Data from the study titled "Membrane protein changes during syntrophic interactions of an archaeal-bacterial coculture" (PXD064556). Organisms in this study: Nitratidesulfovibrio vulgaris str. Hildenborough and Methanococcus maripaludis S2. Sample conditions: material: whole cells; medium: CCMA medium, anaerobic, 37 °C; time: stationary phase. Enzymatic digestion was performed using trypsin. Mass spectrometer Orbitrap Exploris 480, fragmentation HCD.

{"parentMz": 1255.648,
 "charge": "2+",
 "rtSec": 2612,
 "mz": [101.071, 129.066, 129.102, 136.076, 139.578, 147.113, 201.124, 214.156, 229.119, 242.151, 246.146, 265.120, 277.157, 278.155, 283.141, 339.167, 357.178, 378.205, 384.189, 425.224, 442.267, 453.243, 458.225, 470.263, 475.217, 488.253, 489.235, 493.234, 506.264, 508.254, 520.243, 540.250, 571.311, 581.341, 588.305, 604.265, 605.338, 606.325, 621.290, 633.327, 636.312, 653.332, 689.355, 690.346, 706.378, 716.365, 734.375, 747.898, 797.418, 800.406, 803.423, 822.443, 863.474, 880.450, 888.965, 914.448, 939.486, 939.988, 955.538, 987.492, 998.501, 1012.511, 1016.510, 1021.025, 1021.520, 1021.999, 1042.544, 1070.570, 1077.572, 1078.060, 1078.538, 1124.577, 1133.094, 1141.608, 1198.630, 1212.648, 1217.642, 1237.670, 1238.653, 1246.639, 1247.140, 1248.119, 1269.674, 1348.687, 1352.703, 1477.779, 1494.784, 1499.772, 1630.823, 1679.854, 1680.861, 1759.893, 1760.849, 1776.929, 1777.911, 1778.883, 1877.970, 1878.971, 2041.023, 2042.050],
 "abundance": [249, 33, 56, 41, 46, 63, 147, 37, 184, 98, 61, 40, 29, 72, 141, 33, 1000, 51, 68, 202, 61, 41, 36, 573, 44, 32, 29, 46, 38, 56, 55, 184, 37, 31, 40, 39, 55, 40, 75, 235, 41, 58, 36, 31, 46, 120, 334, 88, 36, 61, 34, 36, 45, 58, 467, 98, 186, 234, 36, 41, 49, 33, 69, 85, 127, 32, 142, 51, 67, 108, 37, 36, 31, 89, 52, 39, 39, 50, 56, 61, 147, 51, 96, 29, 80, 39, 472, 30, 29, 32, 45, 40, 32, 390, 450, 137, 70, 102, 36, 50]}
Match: DLQIYTPGQPQGAVKNFIDFMK - 99%
PTMs: none | Molecular formula: C115H176N28O33S | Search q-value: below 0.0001 | From protein: Phosphate-binding protein (pstS, Q728X5) | Residues: 232-253 | Organism: Nitratidesulfovibrio vulgaris | Precursor neutral mass: 2509.281 Da
Fragment assignments: 101.071 Imm-Q, 129.066 internal GA, 129.102 y1-18, 136.076 Imm-Y, 147.113 y1, 201.124 a2, 214.156 internal LQ-28, 229.119 b2, 242.151 internal LQ, 265.120 internal YT, 277.157 internal IY, 278.155 y2, 283.141 internal PGQ, 339.167 b3-18, 357.178 b3, 378.205 internal IYT, 384.189 internal TPGQ, 425.224 y3, 442.267 a4, 470.263 b4, 506.264 internal QIYT, 508.254 internal PGQPQ, 540.250 y4, 581.341 internal PQGAVK, 633.327 b5, 636.312 y5-17, 653.332 y5, 706.378 a6, 716.365 b6-18, 734.375 b6, 747.898 y13^2, 800.406 y6, 880.450 y16-17^2, 888.965 y16^2, 914.448 y7, 939.486 y17^2, 939.988 y17^2 iso1, 998.501 b9-18, 1012.511 y18-17^2, 1016.510 b9, 1021.025 y18^2, 1021.520 y18^2 iso1, 1042.544 y8, 1124.577 y9-17, 1141.608 y9, 1212.648 y10, 1246.639 parent-18^2, 1247.140 parent-17^2, 1269.674 y11, 1494.784 y13, 1679.854 y15, 1680.861 y15 iso1, 1759.893 y16-17, 1776.929 y16, 1877.970 y17, 1878.971 y17 iso1, 2041.023 y18